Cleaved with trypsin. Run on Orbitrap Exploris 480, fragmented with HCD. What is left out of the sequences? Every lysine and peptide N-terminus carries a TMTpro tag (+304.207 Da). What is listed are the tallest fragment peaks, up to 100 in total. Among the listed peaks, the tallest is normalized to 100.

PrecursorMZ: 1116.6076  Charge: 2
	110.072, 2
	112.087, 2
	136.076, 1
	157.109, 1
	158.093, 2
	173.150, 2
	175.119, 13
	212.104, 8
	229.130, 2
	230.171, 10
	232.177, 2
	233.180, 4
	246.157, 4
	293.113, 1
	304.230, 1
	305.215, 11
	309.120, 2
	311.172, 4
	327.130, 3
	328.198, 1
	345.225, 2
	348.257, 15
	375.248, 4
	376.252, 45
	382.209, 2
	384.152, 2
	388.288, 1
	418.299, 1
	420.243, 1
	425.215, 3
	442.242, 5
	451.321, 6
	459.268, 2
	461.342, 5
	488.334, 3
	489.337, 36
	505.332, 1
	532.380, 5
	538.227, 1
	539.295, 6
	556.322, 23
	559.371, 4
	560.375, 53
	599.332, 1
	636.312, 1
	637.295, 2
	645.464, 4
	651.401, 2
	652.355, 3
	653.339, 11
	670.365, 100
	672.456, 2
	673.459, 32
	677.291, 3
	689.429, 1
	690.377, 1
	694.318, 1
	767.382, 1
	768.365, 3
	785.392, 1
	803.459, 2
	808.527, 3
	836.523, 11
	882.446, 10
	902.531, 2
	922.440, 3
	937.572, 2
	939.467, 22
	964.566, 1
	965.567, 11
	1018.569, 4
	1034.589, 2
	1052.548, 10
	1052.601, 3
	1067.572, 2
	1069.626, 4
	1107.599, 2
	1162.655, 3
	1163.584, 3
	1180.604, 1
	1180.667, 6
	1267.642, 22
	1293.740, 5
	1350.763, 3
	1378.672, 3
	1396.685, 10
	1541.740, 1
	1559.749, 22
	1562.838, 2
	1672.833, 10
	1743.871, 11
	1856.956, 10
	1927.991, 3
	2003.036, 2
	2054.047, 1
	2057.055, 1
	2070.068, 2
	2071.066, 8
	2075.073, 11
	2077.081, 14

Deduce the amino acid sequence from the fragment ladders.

Precursor at m/z 1116.6076 and 2+, hence neutral mass 2231.201 Da.

Here is the y series, read from the C-terminus and starting from water plus a proton (19.018):
y1 175.119: +156.101 = R
y2 246.157: +71.038 = A
y3 345.225: +99.068 = V
y4 459.268: +114.043 = N
y5 556.322: +97.054 = P
y6 670.365: +114.043 = N
y7 785.392: +115.027 = D
y8 882.446: +97.054 = P
y9 939.467: +57.021 = G
y10 1052.548: +113.081 = L/I
y11 1180.604: +128.056 = Q
y12 1267.642: +87.038 = S
y13 1396.685: +129.043 = E
y14 1559.749: +163.064 = Y
y15 1672.833: +113.084 = L/I
y16 1743.871: +71.038 = A
y17 1856.956: +113.085 = L/I
What is left from the last y ion to MH+: 375.25 = A with the terminal +304.21

b ladder (N-terminus first), start = proton (1.007):
b1 376.252: +375.245 = A with the terminal +304.21
b2 489.337: +113.085 = L/I
b3 560.375: +71.038 = A
b4 673.459: +113.084 = L/I
b5 836.523: +163.064 = Y
b6 965.567: +129.044 = E
b7 1052.601: +87.034 = S
b8 1180.667: +128.066 = Q
b9 1293.740: +113.073 = L/I
b10 1350.763: +57.023 = G
b12 1562.838: +212.075 = perhaps D + P (order unknown)

The spectrum matches ALAIYESQLGPDNPNVAR, whose calculated mass is 2231.187 Da. The ladders do not distinguish L from I.

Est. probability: 0.99
Peak labels:
y6	670.37
b3	560.38
b1	376.25
b2	489.34
b4	673.46
y5	556.32
y12	1267.64
y9	939.47
y14	1559.75
a1	348.26
y1	175.12
y16	1743.87
b5	836.52
b6	965.57
y6-17	653.34
cleaved tag	305.22
y10	1052.55
y15	1672.83
y17	1856.96
y13	1396.69
y8	882.45
internal-NP	212.10
y5-17	539.30
b8	1180.67
a2	461.34
b9	1293.74
y4-17	442.24
a3	532.38
y2	246.16
a4	645.46
internal-PNV	311.17
y9-17	922.44
internal-PDN	327.13
y7-17	768.37
b10	1350.76
b7	1052.60
y11-17	1163.58
b8-18	1162.66
internal-NPNV	425.22
y13-18	1378.67
a5	808.53
internal-GPDN	384.15
y3	345.23
b12	1562.84
y1-17	158.09
internal-PDNPNV	637.30
R-17 immonium	112.09
b7-18	1034.59
internal-PNVA	382.21
y4	459.27
a6	937.57
parent-18^2	1107.60
y2-17	229.13
Y immonium	136.08
y7-18	767.38
y14-18	1541.74
y11	1180.60
internal-YE	293.11
y1-18	157.11
y3-17	328.20
internal-PDNPN	538.23
y7	785.39